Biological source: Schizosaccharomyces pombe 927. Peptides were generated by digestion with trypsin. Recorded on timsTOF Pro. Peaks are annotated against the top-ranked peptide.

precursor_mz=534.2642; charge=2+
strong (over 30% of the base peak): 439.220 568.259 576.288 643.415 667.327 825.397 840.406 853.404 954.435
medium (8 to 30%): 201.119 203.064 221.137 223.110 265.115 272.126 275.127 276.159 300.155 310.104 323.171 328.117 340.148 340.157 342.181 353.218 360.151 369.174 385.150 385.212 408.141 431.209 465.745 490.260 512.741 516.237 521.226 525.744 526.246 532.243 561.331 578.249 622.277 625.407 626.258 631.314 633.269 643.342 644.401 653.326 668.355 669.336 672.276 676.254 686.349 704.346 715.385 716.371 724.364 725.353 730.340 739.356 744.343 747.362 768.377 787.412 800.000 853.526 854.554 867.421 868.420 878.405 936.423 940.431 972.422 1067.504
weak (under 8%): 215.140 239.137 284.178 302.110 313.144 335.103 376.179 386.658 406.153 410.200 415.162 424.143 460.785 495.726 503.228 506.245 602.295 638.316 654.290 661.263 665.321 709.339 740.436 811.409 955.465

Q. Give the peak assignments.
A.
276.159  y2+ +EK
439.220  y3+ +Y
568.259  y4+ +E
667.327  y5+ +V
768.377  y6+ +T
825.397  y7+ +G
954.435  y8+ +E
300.155  b3+ +LEG
376.179  y6-NH3++
936.423  y8-H2O+
215.140  a2+
525.744  p-NH3++
521.226  internal-VEYE

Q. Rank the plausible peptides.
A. LEGTVEYEK (confidence 99%)